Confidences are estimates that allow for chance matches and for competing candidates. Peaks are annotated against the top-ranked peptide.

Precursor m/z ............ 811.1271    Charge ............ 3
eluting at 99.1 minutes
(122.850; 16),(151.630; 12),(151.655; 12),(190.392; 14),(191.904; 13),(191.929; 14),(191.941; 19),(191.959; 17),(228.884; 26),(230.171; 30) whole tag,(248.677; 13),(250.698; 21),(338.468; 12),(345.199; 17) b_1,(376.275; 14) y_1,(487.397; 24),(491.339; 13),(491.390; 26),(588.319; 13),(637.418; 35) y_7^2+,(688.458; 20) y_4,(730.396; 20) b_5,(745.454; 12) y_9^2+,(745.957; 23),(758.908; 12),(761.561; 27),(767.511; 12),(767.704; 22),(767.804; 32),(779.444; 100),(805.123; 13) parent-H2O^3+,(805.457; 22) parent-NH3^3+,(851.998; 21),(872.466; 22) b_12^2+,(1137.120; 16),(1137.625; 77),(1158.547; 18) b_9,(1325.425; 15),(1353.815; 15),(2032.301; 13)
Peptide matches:
1) [TMT6plex]-DTGNLPDTDK[TMT6plex]LDAQIK[TMT6plex] (prob. 90%)
Formula: C97[13C]12H182N23[15N]3O35
Backbone bonds with an ion: 6 of 15
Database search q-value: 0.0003
Taxon: Lacticaseibacillus rhamnosus
Precursor neutral mass: 2430.359 Da

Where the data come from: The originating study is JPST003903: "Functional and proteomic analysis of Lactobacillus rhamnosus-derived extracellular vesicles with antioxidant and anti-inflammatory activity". Organism of origin: Lacticaseibacillus rhamnosus. Sample details: strain: BS-Pro-8 (KCTC 15876BP); material: bacterial vesicles (extracellular vesicles and cell-derived vesicles, pooled); method: TMT 6-plex, nano-LC C18, Orbitrap Exploris 480; tmt channels: extracellular vesicles and cell-derived vesicles. Protein cleavage by trypsin. The technique used to fragment the peptides was HCD.